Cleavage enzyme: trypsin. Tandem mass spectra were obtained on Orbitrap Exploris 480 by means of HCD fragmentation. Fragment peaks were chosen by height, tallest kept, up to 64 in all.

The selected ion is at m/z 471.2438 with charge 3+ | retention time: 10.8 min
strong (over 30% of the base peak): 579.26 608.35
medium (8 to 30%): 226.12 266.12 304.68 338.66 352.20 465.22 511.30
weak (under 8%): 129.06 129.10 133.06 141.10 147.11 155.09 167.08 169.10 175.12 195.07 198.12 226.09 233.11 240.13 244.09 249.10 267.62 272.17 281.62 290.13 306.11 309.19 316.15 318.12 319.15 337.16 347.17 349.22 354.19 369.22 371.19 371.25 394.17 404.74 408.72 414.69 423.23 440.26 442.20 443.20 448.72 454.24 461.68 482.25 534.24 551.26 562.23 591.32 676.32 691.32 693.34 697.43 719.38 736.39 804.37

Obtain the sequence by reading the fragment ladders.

The neutral mass of the precursor (m/z 471.2438, 3+) is 1410.710 Da.

y ions in order from the C-terminus, measured from water plus a proton (19.018):
y1 175.12: +156.10 = R
y2 272.17: +97.05 = P
y3 369.22: +97.05 = P
y4 440.26: +71.04 = A
y5 511.30: +71.04 = A
y6 608.35: +97.05 = P
Beyond the last y ion, up to the whole peptide (MH+): 803.37 = a gap, left open

The b series goes from the N-terminus, and its starting value is a proton (1.007):
b2 266.12: +265.11 = possibly H + Q (order not shown)
b3 337.16: +71.04 = A
b4 465.22: +128.06 = Q
b5 579.26: +114.04 = N
b6 676.32: +97.06 = P
b7 804.37: +128.05 = Q

These singly charged ions give only part of the sequence: <gap 265.11>AQNPQPAAPPR.

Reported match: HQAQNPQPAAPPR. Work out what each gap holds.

265.11: HQ, 265.117 by calculation
Peptide mass: 1410.712 Da (calculated).

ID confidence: secure
Labelled peaks:
mz,ion
141.10,internal PA-CO
169.10,internal PA
175.12,y1
198.12,internal PQ-CO
226.12,internal PQ
233.11,b4++
240.13,internal PAA
249.10,b2-NH3
266.12,b2
272.17,y2
281.62,b5-NH3++
290.13,b5++
304.68,y6++
319.15,b3-H2O
337.16,b3
338.66,b6++
352.20,y3-NH3
369.22,y3
394.17,b7-NH3++
408.72,y8-NH3++
423.23,y4-NH3
440.26,y4
442.20,internal QAQN
465.22,b4
511.30,y5
551.26,a5
562.23,b5-NH3
579.26,b5
591.32,y6-NH3
608.35,y6
676.32,b6
719.38,y7-NH3
804.37,b7